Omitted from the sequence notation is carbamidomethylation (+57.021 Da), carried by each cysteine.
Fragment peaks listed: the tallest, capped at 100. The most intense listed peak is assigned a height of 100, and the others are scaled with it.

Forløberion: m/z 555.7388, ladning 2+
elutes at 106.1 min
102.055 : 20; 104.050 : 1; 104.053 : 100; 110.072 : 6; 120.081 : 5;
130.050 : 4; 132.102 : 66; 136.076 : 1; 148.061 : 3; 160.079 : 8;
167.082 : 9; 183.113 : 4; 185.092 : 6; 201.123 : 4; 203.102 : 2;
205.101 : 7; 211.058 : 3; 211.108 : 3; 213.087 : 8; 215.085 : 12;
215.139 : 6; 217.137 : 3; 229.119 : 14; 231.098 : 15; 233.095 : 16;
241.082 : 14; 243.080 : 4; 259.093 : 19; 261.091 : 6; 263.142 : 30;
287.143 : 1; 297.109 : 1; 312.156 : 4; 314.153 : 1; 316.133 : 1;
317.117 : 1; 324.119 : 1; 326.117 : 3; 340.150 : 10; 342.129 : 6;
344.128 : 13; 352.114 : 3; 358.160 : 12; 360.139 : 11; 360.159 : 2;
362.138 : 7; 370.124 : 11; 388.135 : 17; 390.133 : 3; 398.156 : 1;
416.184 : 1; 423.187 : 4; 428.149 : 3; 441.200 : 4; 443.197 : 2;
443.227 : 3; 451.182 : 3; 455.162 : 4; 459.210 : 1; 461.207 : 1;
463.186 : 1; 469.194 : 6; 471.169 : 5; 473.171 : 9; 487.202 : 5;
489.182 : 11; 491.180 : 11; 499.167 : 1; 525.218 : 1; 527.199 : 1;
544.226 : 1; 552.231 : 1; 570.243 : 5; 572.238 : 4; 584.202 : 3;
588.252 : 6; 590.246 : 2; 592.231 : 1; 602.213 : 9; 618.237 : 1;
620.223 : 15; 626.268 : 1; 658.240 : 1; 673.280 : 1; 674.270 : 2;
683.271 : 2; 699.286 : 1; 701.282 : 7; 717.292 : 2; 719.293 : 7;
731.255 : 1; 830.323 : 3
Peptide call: MTEEEVEML
Chance of being right: 99%
PTMs: none; Molecular formula: C45H75N9O19S2; Calculated mass: 1109.4621 Da; Intensity explained: 77%; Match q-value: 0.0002; Protein match: Myosin light polypeptide 6 (MYL6, P60660); Specificity: one end was not made by the enzyme
What each peak is:
| m/z | ion |
|---|---|
| 102.055 | imm. E |
| 104.053 | imm. M |
| 132.102 | y1 |
| 201.123 | int EV-CO |
| 203.102 | int TE-CO |
| 205.101 | a2 |
| 211.108 | int EV-H2O |
| 213.087 | int TE-H2O |
| 215.085 | b2-H2O |
| 229.119 | int EV |
| 231.098 | int TE |
| 233.095 | b2 |
| 241.082 | int EE-H2O |
| 243.080 | int EM-H2O |
| 259.093 | int EE |
| 261.091 | int EM |
| 263.142 | y2 |
| 340.150 | int EEV-H2O |
| 342.129 | int TEE-H2O |
| 344.128 | b3-H2O |
| 358.160 | int EEV |
| 360.139 | int TEE |
| 360.159 | int VEM |
| 362.138 | b3 |
| 370.124 | int EEE-H2O |
| 388.135 | int EEE |
| 463.186 | a4 |
| 473.171 | b4-H2O |
| 487.202 | int EEEV |
| 489.182 | int TEEE |
| 491.180 | b4 |
| 592.231 | a5 |
| 602.213 | b5-H2O |
| 620.223 | b5 |
| 701.282 | b6-H2O |
| 719.293 | b6 |
| 830.323 | b7-H2O |

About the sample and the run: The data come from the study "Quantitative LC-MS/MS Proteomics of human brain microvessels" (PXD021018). The sample was sourced from Homo sapiens. Recorded for this sample: material: brain microvessels; extract: tryptic peptides (FASP). Protease: trypsin. The peptide ions were fragmented by HCD; the mass spectrometer was Q Exactive HF.